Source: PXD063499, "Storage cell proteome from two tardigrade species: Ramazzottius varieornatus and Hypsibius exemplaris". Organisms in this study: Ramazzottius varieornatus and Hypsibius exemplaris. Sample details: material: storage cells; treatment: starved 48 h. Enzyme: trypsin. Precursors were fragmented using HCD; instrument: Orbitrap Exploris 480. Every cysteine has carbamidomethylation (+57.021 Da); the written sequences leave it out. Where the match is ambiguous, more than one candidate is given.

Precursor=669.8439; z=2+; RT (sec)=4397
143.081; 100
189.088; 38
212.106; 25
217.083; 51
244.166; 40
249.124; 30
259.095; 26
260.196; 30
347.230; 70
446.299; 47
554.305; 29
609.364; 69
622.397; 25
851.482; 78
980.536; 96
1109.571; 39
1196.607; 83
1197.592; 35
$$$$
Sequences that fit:
  AASEEELYVSLK (firm)
Error: +1.3 ppm; Bond coverage: 8 of 11; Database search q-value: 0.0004; Protein: Probable imidazolonepropionase (BV898_14633, A0A9X6RJP1); Measured neutral mass: 1337.673 Da
What each peak is:
b(2): 143.081
int(SE-CO): 189.088
b(3)-H2O: 212.106
int(SE): 217.083
int(EE): 259.095
y(2): 260.196
y(3): 347.230
y(4): 446.299
y(5): 609.364
y(7): 851.482
y(8): 980.536
y(9): 1109.571
y(10): 1196.607